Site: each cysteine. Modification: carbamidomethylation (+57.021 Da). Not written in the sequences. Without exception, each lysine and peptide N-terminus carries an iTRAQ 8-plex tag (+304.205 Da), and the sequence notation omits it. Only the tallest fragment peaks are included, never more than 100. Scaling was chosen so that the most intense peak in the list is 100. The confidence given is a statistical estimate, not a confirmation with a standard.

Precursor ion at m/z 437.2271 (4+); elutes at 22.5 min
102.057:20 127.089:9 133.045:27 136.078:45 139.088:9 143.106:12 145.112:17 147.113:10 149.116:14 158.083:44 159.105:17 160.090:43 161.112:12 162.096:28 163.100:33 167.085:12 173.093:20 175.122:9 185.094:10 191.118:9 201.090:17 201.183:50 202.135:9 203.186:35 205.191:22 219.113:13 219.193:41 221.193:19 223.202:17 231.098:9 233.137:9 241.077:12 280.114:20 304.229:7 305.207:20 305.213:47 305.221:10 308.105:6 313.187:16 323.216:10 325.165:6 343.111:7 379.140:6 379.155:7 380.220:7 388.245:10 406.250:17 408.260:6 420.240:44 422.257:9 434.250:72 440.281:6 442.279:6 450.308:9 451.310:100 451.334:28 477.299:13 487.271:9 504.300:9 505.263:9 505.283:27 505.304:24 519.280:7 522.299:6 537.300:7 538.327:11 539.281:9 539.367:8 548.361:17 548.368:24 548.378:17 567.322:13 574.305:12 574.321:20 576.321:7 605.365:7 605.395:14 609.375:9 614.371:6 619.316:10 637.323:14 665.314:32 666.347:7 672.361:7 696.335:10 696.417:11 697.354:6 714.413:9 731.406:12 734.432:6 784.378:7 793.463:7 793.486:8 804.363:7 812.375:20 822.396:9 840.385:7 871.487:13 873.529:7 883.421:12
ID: EACFAEEGPK
Assignment confidence: confident
Mods: only the fixed ones | Precursor mass error: -7.0 ppm | Matched intensity: 23% | Neutral mass: 1744.879 Da | Order not shown by the fragments: none
Annotated peaks: 451.310 (y1), 548.368 (y2), 605.395 (y3), 734.432 (y4), 434.250 (b1), 505.283 (b2), 665.314 (b3), 812.375 (b4), 883.421 (b5), 487.271 (b2-H2O), 406.250 (a1), 477.299 (a2), 637.323 (a3), 305.207 (tag ion)

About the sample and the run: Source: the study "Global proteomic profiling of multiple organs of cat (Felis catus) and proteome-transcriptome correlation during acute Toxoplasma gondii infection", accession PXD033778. Species: Felis catus. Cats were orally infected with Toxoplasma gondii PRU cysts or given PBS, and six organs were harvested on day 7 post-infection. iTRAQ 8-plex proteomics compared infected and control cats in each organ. Experimental condition: time: 7 days post-infection. enzyme=trypsin. Spectra from TripleTOF 5600.